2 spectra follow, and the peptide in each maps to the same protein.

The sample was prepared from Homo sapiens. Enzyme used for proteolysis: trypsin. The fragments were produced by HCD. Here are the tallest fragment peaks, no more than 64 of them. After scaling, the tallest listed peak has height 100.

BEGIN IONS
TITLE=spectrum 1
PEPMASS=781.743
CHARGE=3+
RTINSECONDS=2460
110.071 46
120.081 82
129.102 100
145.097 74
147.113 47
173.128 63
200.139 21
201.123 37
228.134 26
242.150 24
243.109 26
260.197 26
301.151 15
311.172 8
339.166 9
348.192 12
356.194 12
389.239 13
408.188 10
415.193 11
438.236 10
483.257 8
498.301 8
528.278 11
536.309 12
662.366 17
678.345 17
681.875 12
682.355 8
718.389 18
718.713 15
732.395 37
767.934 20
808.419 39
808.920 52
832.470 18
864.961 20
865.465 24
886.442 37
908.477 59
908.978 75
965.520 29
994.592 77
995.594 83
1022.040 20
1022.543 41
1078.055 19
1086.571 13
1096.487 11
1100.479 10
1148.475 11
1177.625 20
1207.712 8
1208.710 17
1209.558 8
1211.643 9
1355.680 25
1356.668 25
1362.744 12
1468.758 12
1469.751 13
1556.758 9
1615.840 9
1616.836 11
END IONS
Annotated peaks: 147.113: y1 +K | 260.197: y2 +I | 389.239: y3 +E | 1355.680: y11 | 678.345: y11++ | 1468.758: y12 +L | 1615.840: y13 +F | 808.419: y13++ | 864.961: y14++ +I | 908.477: y15++ +S | 1022.040: y17++ +NL | 301.151: b3 +TAQ | 415.193: b4 +N | 528.278: b5 +L | 718.389: b13++ | 129.102: y1-H2O | 145.097: a2 | 348.192: internal SIF | 356.194: internal QNL | 120.081: imm F | 808.920: y13++ isotope | 865.465: y14++ isotope | 908.978: y15++ isotope | 1022.543: y17++ isotope | 1469.751: y12 isotope | 1616.836: y13 isotope
Sequence: TAQNLSIFLGSFRMPYQEIK (99%)

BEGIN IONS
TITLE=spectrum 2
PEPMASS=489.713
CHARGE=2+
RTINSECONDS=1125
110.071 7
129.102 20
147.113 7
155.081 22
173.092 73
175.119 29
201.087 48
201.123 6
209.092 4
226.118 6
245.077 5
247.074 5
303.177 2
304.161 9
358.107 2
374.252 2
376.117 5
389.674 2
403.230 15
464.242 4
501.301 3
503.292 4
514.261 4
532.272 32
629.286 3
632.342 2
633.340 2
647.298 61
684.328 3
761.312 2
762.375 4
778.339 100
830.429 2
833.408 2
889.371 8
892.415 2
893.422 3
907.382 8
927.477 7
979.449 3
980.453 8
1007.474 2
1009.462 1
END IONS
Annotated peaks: 175.119: y1 +R | 304.161: y2 +E | 403.230: y3 +V | 532.272: y4 +E | 647.298: y5 +D | 778.339: y6 +M | 389.674: y6++ | 907.382: y7 +E | 201.087: b2 +AE | 514.261: y4-H2O | 629.286: y5-H2O | 761.312: y6-NH3 | 889.371: y7-H2O | 173.092: a2 | 245.077: internal DE | 247.074: internal MD | 358.107: internal EMD-H2O | 376.117: internal EMD
Sequence: AEMDEVER (99%)

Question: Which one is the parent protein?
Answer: Protein diaphanous homolog 1 (DIAPH1, O60610).

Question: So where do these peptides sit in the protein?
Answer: AEMDEVER (287-294), TAQNLSIFLGSFRMPYQEIK (856-875).

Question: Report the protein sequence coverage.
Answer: 28 of its 1272 residues (2%).